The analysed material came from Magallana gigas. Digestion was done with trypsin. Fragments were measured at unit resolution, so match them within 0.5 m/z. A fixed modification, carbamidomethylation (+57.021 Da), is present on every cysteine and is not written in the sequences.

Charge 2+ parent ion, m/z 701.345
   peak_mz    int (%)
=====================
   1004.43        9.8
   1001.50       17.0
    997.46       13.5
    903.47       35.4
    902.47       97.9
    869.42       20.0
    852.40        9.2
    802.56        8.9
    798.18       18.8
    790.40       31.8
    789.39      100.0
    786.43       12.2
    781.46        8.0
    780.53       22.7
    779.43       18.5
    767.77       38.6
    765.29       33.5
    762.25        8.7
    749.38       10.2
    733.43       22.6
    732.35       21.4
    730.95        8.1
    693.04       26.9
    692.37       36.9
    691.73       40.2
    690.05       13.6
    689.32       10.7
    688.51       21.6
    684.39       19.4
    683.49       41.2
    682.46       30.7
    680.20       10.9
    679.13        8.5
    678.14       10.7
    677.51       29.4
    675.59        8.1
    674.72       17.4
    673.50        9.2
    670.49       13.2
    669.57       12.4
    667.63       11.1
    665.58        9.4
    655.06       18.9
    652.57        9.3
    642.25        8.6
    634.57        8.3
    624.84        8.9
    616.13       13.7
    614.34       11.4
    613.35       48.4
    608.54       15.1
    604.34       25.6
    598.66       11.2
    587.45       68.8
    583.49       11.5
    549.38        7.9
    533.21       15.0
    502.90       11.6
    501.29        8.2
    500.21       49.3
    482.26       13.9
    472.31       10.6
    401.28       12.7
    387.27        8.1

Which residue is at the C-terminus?
It is lysine (K).

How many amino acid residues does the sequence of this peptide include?
Residue count: 13.

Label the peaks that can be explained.
y(4)+: 533.21
y(5)+ +A: 604.34
y(6)+ +Q: 732.35
y(7)+ +G: 789.39
y(8)+ +I: 902.47
y(9)+ +V: 1001.50
b(4)+: 401.28
b(5)+ +V: 500.21
b(6)+ +I: 613.35
b(9)+ +GQA: 869.42
b(10)+ +Q: 997.46
b(5)-H2O+: 482.26
b(9)-NH3+: 852.40
parent-H2O++: 692.37
b(5)+ isotope: 501.29
b(6)+ isotope: 614.34
y(7)+ isotope: 790.40
y(8)+ isotope: 903.47

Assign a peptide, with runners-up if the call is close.
GDDLVIGQAQEEK
Reliability: very high
Lower-ranked matches: n/a

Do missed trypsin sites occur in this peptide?
No missed cleavages.